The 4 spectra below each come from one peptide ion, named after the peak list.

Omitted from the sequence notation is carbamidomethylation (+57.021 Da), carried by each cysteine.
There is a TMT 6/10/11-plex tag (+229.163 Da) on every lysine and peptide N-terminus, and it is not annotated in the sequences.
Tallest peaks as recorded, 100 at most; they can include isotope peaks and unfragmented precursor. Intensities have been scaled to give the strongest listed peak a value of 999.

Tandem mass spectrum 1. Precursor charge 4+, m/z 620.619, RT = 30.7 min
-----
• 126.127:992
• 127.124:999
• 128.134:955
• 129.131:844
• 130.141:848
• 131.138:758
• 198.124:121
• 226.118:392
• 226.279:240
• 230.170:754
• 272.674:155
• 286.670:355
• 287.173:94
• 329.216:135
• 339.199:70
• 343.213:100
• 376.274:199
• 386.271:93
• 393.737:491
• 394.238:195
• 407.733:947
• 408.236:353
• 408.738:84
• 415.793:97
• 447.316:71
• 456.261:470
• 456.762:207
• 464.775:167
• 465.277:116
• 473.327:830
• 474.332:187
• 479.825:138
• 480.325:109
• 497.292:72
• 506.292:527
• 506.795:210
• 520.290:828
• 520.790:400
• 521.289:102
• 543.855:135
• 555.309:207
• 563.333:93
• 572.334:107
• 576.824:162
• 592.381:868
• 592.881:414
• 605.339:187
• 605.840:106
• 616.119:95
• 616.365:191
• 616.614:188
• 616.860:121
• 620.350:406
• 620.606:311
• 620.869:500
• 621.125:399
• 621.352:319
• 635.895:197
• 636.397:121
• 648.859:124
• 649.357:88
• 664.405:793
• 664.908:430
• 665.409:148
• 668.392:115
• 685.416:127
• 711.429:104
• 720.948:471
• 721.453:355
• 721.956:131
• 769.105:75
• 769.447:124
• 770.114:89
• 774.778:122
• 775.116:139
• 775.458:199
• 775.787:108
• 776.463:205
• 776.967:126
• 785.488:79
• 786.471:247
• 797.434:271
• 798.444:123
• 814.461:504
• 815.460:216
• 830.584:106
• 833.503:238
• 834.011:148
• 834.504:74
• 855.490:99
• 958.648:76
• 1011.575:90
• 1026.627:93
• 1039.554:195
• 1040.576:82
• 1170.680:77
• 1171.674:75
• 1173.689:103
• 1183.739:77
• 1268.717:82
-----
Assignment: RGELEPQLGSPQQKPK 99%
Molecular formula: C101[13C]12H190N27[15N]3O31; Source protein: von Willebrand factor A domain-containing protein 8 (VWA8, A3KMH1); Species: Homo sapiens; Residues whose order the peaks leave open: G2-E3
Annotated peaks: reporter ion at 127.124; reporter ion at 126.127; reporter ion at 128.134; b5++ at 407.733; y6++ at 592.381; reporter ion at 130.141; reporter ion at 129.131; y2 at 473.327; b7++ at 520.290; y8++ at 664.405; reporter ion at 131.138; intact tag at 230.170; b5 at 814.461; y9++ at 720.948; b6++ at 456.261; y8++ 13C at 664.908; y6++ 13C at 592.881; b7++ 13C at 520.790; internal PQ at 226.118; b3++ at 286.670; y9++ 13C at 721.453; b5++ 13C at 408.236; b5-NH3 at 797.434; a5 at 786.471; y11++ at 833.503; b5 13C at 815.460; b6++ 13C at 456.762; b3-NH3 at 555.309; y10-NH3++ at 776.463; y1 at 376.274; y7++ at 635.895; prec-NH3++++ at 616.365; prec-NH3++++ 13C at 616.614; b9++ at 605.339; y2 13C at 474.332; b8++ at 576.824; y11++ 13C at 834.011; y8++ 13C2 at 665.409; y4++ at 479.825; y5++ at 543.855; y9++ 13C2 at 721.956; b4 at 685.416; y10-NH3++ 13C at 776.967; b10++ at 648.859; b5-NH3 13C at 798.444; internal PQ-CO at 198.124; prec-NH3++++ 13C2 at 616.860; y7++ 13C at 636.397; b4-NH3 at 668.392; y4++ 13C at 480.325; b3 at 572.334; b9++ 13C at 605.840; y3 at 830.584; internal PQQK at 711.429; b7++ 13C2 at 521.289; b4++ at 343.213; y3++ at 415.793; prec-H2O++++ at 616.119; b3++ 13C at 287.173; b1 at 386.271; b10++ 13C at 649.357; b5++ 13C2 at 408.738; y4 at 958.648; internal PQL at 339.199

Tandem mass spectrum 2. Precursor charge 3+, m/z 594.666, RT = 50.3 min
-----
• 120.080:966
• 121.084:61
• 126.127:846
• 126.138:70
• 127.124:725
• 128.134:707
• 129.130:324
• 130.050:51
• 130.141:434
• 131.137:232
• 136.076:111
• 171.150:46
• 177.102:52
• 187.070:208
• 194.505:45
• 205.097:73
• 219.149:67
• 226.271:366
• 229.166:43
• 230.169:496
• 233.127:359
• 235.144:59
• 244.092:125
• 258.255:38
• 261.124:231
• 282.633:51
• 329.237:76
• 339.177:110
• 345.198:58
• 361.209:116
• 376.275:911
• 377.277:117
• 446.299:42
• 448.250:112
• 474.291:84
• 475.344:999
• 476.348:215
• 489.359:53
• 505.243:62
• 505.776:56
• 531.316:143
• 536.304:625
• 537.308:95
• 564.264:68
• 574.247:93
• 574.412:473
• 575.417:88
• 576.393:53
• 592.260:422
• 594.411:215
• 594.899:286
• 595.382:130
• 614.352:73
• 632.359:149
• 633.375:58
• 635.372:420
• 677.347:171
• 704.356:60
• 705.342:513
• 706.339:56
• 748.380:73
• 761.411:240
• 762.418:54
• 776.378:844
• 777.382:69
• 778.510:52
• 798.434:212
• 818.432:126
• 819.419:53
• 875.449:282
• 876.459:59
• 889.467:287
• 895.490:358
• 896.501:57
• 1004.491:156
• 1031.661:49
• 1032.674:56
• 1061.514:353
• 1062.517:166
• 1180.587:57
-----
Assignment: MLGTEGGEGFVVK 99%
Molecular formula: C74[13C]8H134N16[15N]2O23S; Source protein: Heterogeneous nuclear ribonucleoprotein H (HNRNPH1, P31943); Species: Homo sapiens; Residues whose order the peaks leave open: none
Annotated peaks: y2 at 475.344; imm F at 120.080; y1 at 376.275; reporter ion at 126.127; reporter ion at 127.124; reporter ion at 128.134; intact tag at 230.169; y3 at 574.412; reporter ion at 130.141; b9 at 1061.514; reporter ion at 129.130; b7 at 875.449; b5 at 761.411; reporter ion at 131.137; y2 13C at 476.348; internal EG at 187.070; b9 13C at 1062.517; b8 at 1004.491; b4 at 632.359; b3 at 531.316; b6 at 818.432; internal EGG at 244.092; y1 13C at 377.277; b1 at 361.209; y3 13C at 575.417; b2 at 474.291; internal GF at 205.097; b4-H2O at 614.352; imm F 13C at 121.084; b7 13C at 876.459; b5 13C at 762.418; internal GF-CO at 177.102; y5 at 778.510; a2 at 446.299

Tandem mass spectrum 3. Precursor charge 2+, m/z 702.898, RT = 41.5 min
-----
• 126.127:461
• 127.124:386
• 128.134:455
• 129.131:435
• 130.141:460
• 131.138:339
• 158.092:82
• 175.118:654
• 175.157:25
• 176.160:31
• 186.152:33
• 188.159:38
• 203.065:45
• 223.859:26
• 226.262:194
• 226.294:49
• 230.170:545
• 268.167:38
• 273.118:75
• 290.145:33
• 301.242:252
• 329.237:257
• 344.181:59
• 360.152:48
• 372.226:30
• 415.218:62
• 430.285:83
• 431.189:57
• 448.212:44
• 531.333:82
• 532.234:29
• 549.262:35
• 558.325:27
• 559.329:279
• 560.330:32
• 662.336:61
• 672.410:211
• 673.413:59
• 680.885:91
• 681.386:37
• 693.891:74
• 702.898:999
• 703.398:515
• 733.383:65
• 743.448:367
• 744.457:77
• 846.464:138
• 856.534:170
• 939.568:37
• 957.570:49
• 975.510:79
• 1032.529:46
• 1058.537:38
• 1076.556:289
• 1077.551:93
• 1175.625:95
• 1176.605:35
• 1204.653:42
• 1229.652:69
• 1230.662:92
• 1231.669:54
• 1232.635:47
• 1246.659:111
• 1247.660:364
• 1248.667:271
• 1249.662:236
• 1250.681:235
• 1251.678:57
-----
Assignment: VTELALTASDR 99%
Molecular formula: C57[13C]4H106N15[15N]O21; Source protein: DNA-dependent protein kinase catalytic subunit (PRKDC, P78527); Species: Homo sapiens; Residues whose order the peaks leave open: A8-S9
Annotated peaks: prec++ at 702.898; y1 at 175.118; intact tag at 230.170; prec++ 13C at 703.398; reporter ion at 126.127; reporter ion at 130.141; reporter ion at 128.134; reporter ion at 129.131; reporter ion at 127.124; b5 at 743.448; reporter ion at 131.138; y10 at 1076.556; b3 at 559.329; b1 at 329.237; a1 at 301.242; b4 at 672.410; b6 at 856.534; y8 at 846.464; y10 13C at 1077.551; b10 at 1230.662; b2 at 430.285; y1-NH3 at 158.092; a3 at 531.333; y9 at 975.510; b5 13C at 744.457; y2-NH3 at 273.118; prec-H2O++ at 693.891; y7 at 733.383; y8-NH3++ at 415.218; y6 at 662.336; internal TEL at 344.181; b4 13C at 673.413; y4-NH3 at 431.189; b10 13C at 1231.669; b7 at 957.570; y3-NH3 at 360.152; internal SD at 203.065; y4 at 448.212; y10-H2O at 1058.537; b7-H2O at 939.568; y5 at 549.262; y2 at 290.145; b3 13C at 560.330; y5-NH3 at 532.234

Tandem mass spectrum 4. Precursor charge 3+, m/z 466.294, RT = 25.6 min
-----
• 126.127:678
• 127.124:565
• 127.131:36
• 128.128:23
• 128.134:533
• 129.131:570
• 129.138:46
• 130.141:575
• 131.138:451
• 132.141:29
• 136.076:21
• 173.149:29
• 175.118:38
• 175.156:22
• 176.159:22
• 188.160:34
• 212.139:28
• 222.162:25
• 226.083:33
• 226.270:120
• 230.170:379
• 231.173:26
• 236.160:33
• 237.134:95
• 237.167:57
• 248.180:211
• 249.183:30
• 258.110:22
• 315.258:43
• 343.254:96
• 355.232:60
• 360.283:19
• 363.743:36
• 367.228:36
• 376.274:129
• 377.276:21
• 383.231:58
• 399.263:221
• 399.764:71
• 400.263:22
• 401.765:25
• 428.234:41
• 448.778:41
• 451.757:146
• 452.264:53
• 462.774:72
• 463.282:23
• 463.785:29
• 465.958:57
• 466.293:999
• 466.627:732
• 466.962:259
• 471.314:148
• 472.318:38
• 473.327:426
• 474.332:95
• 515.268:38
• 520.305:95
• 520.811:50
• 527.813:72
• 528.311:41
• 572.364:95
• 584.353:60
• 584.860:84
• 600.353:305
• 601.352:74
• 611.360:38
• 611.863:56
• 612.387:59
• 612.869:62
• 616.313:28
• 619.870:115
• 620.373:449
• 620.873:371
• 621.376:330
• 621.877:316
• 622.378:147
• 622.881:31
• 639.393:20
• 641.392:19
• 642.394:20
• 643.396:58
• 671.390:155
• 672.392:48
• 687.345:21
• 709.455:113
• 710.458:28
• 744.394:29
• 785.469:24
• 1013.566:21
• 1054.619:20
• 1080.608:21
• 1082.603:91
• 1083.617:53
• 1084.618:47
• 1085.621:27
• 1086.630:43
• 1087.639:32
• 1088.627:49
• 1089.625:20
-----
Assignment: LQEAPRPK 99%
Molecular formula: C57[13C]8H111N15[15N]2O16; Source protein: E1A-binding protein p400 (EP400, Q96L91); Species: Homo sapiens; Residues whose order the peaks leave open: P5-R6
Annotated peaks: prec+++ at 466.293; prec+++ 13C at 466.627; reporter ion at 126.127; reporter ion at 130.141; reporter ion at 129.131; reporter ion at 127.124; reporter ion at 128.134; reporter ion at 131.138; y2 at 473.327; intact tag at 230.170; b3 at 600.353; prec+++ 13C2 at 466.962; y5++ at 399.263; b4 at 671.390; b2 at 471.314; y1 at 376.274; y4-NH3 at 709.455; b1 at 343.254; a3 at 572.364; y2 13C at 474.332; b3 13C at 601.352; y7++ at 527.813; b6++ at 462.774; y5++ 13C at 399.764; y4-NH3++ at 355.232; a4 at 643.396; y2++ at 237.167; b4 13C at 672.392; reporter ion at 129.138; a1 at 315.258; y7++ 13C at 528.311; b2 13C at 472.318; reporter ion at 127.131; y4++ at 363.743; y6++ at 463.785; reporter ion 13C at 132.141; y4-NH3 13C at 710.458; intact tag 13C at 231.173; reporter ion at 128.128; y5++ 13C2 at 400.263; y1 13C at 377.276; y7 at 1054.619

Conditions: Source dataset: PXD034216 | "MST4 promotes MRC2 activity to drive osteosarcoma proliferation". Sample organism: Homo sapiens. Conditions of this sample: strain: SaOS-2; material: osteosarcoma cells; tmt mix: MST4 overexpression and empty vector control, three replicates each. Protein digestion was performed with trypsin. The fragmentation method was HCD, and the measurements were made on Orbitrap Fusion.